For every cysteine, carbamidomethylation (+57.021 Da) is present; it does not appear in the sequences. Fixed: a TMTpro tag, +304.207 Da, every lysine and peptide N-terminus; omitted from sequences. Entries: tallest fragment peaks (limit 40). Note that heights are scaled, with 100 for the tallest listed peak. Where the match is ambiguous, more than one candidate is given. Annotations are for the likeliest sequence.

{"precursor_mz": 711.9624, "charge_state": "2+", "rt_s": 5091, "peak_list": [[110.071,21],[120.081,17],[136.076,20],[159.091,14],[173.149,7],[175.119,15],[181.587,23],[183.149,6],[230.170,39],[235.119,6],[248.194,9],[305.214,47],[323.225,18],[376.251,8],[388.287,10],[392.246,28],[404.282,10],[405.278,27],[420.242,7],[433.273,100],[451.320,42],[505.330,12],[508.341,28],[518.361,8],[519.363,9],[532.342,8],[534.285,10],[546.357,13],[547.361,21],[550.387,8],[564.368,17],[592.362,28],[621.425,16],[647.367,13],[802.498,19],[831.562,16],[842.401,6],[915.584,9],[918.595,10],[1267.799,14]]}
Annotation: 451.320 y1+ +K, 508.341 y2+ +G, 621.425 y3+ +I, 831.562 y5+ +PI, 918.595 y6+ +S, 392.246 b1+ +S, 505.330 b2+ +L, 592.362 b3+ +S, 802.498 b5+ +PI, 915.584 b6+ +I, 564.368 a3+, 305.214 cleaved tag
Best hit: SLSPIIGK (prob. 0.99)
Modified residues: only the fixed ones
Theoretical neutral mass: 1421.9103 Da
Mass error: -0.0 ppm
Explained intensity: 37%
Bonds covered: 6 of 7
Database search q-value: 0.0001
From protein: Band 4.1-like protein 1 (Epb41l1, Q9Z2H5)
Residues: 780-787
Protein's organism: Mus musculus
Residues whose order the peaks leave open: P4-I5

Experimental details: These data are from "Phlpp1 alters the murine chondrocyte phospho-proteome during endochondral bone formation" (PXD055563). The sample was taken from Mus musculus. Digestion of the proteins employed trypsin. These spectra were measured on Orbitrap Fusion Lumos.